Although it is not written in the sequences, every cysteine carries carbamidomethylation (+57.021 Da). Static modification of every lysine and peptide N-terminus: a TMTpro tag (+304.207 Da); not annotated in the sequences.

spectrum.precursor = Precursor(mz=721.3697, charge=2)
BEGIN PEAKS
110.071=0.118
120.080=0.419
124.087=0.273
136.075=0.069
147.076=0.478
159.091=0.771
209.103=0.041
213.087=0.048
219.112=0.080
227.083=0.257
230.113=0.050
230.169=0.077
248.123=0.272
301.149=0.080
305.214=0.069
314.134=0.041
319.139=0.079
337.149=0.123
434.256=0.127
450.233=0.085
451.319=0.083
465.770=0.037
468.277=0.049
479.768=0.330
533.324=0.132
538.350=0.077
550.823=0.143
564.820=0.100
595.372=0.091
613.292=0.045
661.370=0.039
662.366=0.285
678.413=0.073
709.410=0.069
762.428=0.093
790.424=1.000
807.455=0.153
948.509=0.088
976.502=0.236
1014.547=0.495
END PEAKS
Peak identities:
* 147.076 = y1 +Q
* 248.123 = y2 +T
* 434.256 = b1 +E
* 533.324 = b2 +V
* 662.366 = b3 +E
* 790.424 = b4 +Q
* 976.502 = b5 +W
* 230.113 = y2-H2O
* 301.149 = y3-H2O
* 762.428 = a4
* 948.509 = a5
* 219.112 = int(FA)
* 120.080 = immonium F
* 159.091 = immonium W
* 305.214 = intact tag
Match: EVEQWFATQ - secure, 99%
PTMs: only the fixed ones
Chemical formula: C60[13C]7H97N13[15N]2O20
Monoisotopic mass: 1440.7210 Da
Mass error: +2.7 ppm
Explained intensity: 58%
Bonds covered: 7 of 8
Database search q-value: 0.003
Measured neutral mass: 1440.725 Da
Termini: one end was not made by the enzyme

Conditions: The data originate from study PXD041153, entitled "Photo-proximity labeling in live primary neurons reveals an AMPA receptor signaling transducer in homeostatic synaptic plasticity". In terms of species, the sample is from Rattus norvegicus. Sample conditions: material: primary neurons. The digest was prepared with trypsin. Acquired on Orbitrap Exploris 480. Where isotope peaks gave a fragment's charge, it was converted to its singly charged m/z.